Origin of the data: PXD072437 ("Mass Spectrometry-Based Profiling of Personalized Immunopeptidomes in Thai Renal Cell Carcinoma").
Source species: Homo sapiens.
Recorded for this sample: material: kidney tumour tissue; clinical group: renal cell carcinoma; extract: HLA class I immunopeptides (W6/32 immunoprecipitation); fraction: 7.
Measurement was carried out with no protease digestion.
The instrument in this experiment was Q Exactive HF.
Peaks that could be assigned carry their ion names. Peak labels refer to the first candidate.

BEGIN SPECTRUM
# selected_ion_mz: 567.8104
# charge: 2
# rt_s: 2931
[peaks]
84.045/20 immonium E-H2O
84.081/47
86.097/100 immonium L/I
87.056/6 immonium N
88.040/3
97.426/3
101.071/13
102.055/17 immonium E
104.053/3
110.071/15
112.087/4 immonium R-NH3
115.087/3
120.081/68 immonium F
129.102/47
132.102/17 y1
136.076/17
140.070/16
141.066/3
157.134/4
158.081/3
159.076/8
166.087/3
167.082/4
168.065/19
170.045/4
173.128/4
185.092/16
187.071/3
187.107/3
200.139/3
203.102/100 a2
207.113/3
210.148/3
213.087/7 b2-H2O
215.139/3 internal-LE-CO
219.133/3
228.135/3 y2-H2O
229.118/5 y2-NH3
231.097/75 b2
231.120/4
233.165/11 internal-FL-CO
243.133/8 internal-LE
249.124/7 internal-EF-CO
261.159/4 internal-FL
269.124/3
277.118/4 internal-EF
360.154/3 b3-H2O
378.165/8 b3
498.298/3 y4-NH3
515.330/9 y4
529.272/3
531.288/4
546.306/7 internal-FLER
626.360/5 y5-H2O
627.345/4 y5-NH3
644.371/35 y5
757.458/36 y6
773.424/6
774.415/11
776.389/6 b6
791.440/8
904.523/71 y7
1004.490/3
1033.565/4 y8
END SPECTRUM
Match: TEFLERLNL (99%)
Theoretical neutral mass: 1133.6081 Da
Precursor mass error: -1.6 ppm
Matched intensity: 69%
Taxon: Homo sapiens
Order not shown by the fragments: L7-N8